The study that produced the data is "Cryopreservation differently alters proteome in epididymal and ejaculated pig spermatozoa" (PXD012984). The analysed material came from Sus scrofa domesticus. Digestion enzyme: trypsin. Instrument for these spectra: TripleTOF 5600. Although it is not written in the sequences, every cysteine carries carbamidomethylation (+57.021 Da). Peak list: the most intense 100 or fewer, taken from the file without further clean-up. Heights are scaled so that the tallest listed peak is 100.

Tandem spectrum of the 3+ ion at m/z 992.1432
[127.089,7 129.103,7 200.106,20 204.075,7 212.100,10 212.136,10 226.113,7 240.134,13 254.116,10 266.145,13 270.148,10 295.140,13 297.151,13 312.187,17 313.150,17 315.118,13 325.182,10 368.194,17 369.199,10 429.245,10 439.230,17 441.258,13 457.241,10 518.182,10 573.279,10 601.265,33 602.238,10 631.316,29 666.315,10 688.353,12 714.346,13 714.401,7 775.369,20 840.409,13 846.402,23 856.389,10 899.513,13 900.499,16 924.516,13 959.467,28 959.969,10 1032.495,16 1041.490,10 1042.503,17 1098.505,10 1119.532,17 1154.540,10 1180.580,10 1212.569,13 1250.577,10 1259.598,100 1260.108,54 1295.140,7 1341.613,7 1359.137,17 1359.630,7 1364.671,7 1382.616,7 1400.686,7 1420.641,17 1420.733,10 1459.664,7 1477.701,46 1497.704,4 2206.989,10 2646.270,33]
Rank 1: ASVAGAPLTCEPASGKGPGFSWASGPCGLGK
ID confidence: near certain, 99%
Mods: only the fixed ones
Formula: C129H200N36O41S2
Monoisotopic mass: 2973.4113 Da
Precursor mass error: -1.2 ppm
Intensity explained: 61%
Backbone bonds with an ion: 15 of 30
Precursor neutral mass: 2973.408 Da
Fragment ions: 129.10 (y1-H2O); 240.13 (b3-H2O); 313.15 (int PASG); 368.19 (b5-H2O); 429.25 (a6); 439.23 (b6-H2O); 457.24 (b6); 601.27 (int PLTCE); 631.32 (y6); 688.35 (y7); 775.37 (y8); 846.40 (y9); 959.47 (y20 2+); 959.97 (y20 2+ isotope); 1032.50 (y10); 1119.53 (y11); 1154.54 (b12); 1212.57 (b26-NH3 2+); 1250.58 (y25-H2O 2+); 1259.60 (y25 2+); 1260.11 (y25 2+ isotope); 1295.14 (y26 2+); 1359.14 (y28 2+); 1359.63 (y28 2+ isotope); 1420.64 (y14); 1459.66 (y15-H2O); 1477.70 (y15); 2206.99 (y22); 2646.27 (y27)